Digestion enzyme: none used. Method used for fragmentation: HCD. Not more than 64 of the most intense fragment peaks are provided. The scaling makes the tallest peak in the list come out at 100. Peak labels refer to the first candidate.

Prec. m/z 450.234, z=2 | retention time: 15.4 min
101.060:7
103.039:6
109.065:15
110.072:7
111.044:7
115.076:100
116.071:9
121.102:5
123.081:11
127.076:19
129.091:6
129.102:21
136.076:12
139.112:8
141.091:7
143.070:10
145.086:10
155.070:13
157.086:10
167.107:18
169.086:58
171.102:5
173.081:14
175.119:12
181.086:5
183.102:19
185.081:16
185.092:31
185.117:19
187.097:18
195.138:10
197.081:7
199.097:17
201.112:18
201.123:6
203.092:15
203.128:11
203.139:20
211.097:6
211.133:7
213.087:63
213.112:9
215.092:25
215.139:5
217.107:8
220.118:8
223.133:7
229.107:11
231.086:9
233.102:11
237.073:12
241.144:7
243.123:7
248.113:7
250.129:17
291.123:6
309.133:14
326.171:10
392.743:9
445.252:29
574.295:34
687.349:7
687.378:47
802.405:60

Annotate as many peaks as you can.
175.119 is y1; 445.252 is y4; 574.295 is y5; 687.378 is y6; 802.405 is y7; 213.087 is b2; 326.171 is b3; 185.092 is a2

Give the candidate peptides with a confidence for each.
1) PDLEAQAR - firm

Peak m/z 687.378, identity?
The peak at m/z 687.378 belongs to y6, i.e. the last 6 residues (LEAQAR), charge 1+.

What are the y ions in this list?
y1, y4, y5, y6 and y7.

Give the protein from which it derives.
Neurosecretory protein VGF (Vgf, Q0VGU4), residues 579 to 586.